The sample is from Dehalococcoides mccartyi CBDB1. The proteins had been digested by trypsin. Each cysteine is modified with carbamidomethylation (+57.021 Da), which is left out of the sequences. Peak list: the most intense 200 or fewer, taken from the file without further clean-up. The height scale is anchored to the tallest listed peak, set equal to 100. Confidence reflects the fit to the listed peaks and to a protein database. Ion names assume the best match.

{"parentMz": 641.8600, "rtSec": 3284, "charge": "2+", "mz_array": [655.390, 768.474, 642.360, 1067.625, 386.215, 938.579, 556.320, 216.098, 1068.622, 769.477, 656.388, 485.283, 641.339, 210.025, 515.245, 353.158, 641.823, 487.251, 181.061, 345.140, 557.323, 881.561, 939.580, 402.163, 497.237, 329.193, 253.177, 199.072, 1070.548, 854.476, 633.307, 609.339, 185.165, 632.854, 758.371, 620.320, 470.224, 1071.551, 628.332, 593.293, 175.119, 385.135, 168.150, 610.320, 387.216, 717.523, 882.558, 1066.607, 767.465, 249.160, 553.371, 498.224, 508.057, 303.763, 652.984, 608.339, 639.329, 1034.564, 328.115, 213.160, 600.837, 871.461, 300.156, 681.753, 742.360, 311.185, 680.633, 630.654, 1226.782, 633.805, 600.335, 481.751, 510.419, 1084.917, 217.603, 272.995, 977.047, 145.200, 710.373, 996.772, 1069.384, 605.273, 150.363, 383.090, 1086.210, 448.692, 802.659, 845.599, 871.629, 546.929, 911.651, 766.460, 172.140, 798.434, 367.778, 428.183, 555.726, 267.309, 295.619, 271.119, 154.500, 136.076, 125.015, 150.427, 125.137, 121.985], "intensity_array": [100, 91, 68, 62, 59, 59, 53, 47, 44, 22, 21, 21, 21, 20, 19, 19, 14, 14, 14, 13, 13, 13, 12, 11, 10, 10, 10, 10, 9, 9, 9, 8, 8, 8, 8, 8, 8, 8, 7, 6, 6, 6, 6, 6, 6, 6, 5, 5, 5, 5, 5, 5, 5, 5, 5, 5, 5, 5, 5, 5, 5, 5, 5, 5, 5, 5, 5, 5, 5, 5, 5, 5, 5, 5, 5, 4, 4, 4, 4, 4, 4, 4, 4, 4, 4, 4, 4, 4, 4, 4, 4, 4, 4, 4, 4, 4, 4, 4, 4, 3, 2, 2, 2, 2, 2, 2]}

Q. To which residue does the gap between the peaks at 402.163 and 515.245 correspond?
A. Gap: 113.082 | Match: leucine or isoleucine (L/I) | Residue mass: 113.084

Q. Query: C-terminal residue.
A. Arginine, i.e. R.

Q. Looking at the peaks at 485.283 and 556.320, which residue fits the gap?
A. gap=71.037; residue=alanine (A); residue mass=71.037

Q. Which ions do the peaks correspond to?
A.
y1 +R	175.119
y3 +PG	329.193
y4 +G	386.215
y5 +V	485.283
y6 +A	556.320
y7 +V	655.390
y8 +I	768.474
y9 +L	881.561
y10 +G	938.579
y11 +E	1067.625
b2 +SQ	216.098
b3 +E	345.140
b4 +G	402.163
b5 +L	515.245
b6 +I	628.332
b8 +VA	798.434
y3-H2O	311.185
b2-NH3	199.072
b3-NH3	328.115
b4-NH3	385.135
b5-H2O	497.237
b5-NH3	498.224
b6-H2O	610.320
b7-NH3	710.373
b11-NH3	1034.564
a5	487.251
a6	600.335
precursor-H2O++	632.854
int. IV-CO	185.165
int. IV	213.160
int. EGL	300.156
y4 13C	387.216
y6 13C	557.323
y7 13C	656.388
y8 13C	769.477
y9 13C	882.558
y10 13C	939.580
y11 13C	1068.622

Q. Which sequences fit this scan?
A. {"SQEGLIVAVGPGR": "99%"}

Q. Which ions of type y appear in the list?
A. y1, y3, y4, y5, y6, y7, y8, y9, y10 and y11.

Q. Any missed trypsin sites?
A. No site was missed.

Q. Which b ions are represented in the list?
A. b2, b3, b4, b5, b6 and b8.

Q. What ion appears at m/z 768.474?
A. What appears at m/z 768.474 is y8, namely the last 8 residues (IVAVGPGR), charge 1+.